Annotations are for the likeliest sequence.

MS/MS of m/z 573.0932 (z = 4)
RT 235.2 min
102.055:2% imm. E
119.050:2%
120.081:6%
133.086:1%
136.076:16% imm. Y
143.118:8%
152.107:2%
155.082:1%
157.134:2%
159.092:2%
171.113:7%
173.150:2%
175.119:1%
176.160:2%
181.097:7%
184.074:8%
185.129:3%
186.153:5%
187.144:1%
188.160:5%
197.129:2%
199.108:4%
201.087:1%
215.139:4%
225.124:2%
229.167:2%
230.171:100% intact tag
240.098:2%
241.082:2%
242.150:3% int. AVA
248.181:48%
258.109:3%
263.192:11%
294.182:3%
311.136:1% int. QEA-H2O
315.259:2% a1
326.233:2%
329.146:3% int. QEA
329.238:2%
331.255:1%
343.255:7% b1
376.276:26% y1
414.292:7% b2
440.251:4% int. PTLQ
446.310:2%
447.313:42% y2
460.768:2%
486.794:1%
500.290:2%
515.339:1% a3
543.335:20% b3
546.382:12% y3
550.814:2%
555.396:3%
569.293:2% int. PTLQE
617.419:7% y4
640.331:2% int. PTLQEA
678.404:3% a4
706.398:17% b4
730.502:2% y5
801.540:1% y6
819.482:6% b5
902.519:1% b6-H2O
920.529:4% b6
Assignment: [+229.1629]-LAEYLTPTLQEALAVAK[+229.1629]
ID confidence: 99%
Mods: a TMT 6/10/11-plex tag on the N-terminus and a TMT 6/10/11-plex tag on K17; Chemical formula: C100[13C]8H179N21[15N]2O30; Theoretical neutral mass: 2288.3397 Da; Mass error: +1.7 ppm; Explained intensity: 64%; Backbone bonds with an ion: 12 of 16; Measured neutral mass: 2288.344 Da; Order taken from the database: P7-E11

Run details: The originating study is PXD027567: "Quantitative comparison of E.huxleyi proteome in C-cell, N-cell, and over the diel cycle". In terms of species, the sample is from Emiliania huxleyi. Proteolysis was carried out with trypsin. Measured on Q Exactive HF (HCD).